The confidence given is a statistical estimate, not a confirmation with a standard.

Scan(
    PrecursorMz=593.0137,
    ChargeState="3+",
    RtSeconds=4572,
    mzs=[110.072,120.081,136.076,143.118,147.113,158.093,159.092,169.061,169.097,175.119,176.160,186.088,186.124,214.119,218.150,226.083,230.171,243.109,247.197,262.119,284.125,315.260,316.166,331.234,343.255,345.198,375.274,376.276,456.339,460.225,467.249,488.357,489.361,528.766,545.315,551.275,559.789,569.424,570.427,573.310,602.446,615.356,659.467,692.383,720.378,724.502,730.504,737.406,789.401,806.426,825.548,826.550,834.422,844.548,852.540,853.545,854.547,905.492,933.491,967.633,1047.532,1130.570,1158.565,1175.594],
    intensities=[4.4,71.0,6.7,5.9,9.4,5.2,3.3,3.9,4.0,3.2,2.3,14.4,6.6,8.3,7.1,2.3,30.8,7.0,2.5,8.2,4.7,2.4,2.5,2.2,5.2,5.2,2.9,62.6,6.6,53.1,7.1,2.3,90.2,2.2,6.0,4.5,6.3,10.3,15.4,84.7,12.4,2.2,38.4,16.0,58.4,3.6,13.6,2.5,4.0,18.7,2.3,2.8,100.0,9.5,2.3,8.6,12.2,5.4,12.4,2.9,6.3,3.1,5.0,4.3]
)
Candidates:
1. [TMT6plex]-DDLFNVNAGIIK[TMT6plex] (confidence 0.99)
Chemical formula: C75[13C]8H135N17[15N]2O23
Precursor mass error: +0.3 ppm
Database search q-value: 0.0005
Protein match: Malate dehydrogenase, mitochondrial (Mdh2, Q9VEB1)
Taxon: Drosophila melanogaster
Measured neutral mass: 1776.019 Da
Labelled peaks:
120.081	immonium F
158.093	int. NA-CO
186.088	int. NA
186.124	int. NV-CO
214.119	int. NV
230.171	whole tag
243.109	int. NAG
262.119	int. FN
345.198	b1
376.276	y1
460.225	b2
489.361	y2
545.315	a3
573.310	b3
602.446	y3
659.467	y4
692.383	a4
720.378	b4
730.504	y5
806.426	a5
834.422	b5
844.548	y6
905.492	a6
933.491	b6
1047.532	b7
1158.565	b9-NH3
1175.594	b9

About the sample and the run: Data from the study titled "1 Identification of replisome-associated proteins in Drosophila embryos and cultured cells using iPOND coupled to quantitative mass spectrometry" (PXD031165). The sample is from Drosophila melanogaster. Sample details: extract: iPOND streptavidin pull-down of EdU-labelled nascent chromatin; multiplexed conditions: EdU pulse and thymidine chase replicates. Protein cleavage by trypsin. Fragmentation = HCD.